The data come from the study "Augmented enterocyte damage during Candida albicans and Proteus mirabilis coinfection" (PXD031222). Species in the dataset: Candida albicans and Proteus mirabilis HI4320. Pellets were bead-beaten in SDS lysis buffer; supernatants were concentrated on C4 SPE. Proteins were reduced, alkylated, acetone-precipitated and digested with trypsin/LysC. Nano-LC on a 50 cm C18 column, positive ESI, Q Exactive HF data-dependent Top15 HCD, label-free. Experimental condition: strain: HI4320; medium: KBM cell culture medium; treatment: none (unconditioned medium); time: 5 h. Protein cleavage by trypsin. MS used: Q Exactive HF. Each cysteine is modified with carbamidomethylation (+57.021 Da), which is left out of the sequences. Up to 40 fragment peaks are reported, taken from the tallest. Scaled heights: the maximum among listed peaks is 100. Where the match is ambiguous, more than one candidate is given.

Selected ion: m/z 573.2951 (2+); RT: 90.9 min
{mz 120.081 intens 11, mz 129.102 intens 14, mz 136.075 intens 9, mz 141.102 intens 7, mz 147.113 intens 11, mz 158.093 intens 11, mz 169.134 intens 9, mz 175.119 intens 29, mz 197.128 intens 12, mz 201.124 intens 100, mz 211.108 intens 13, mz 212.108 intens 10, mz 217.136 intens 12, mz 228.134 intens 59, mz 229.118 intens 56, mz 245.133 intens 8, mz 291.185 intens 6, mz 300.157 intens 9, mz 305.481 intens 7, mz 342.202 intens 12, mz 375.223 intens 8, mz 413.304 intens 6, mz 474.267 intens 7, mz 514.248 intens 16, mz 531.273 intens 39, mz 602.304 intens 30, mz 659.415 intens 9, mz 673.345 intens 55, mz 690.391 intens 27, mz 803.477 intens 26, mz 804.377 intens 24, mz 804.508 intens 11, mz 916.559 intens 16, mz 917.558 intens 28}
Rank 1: DLLMAAPAGMR
Confidence in the match: high, 99%
Close rivals: nothing close
Molecular formula: C48H84N14O14S2 | Calculated mass: 1144.5733 Da | Precursor error: +2.1 ppm | Intensity explained: 57% | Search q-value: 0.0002 | Source protein: Transcription accessory protein (tex, B4EZJ1) | Position in protein: 316-326 | Order not fixed by the main ion series: D1-L2, P7-M10
Peak assignments:
175.119	y(1)
531.273	y(5)
602.304	y(6)
673.345	y(7)
804.377	y(8)
229.118	b(2)
342.202	b(3)
158.093	y(1)-NH3
514.248	y(5)-NH3
211.108	b(2)-H2O
201.124	a(2)
217.136	internal LM-CO
245.133	internal LM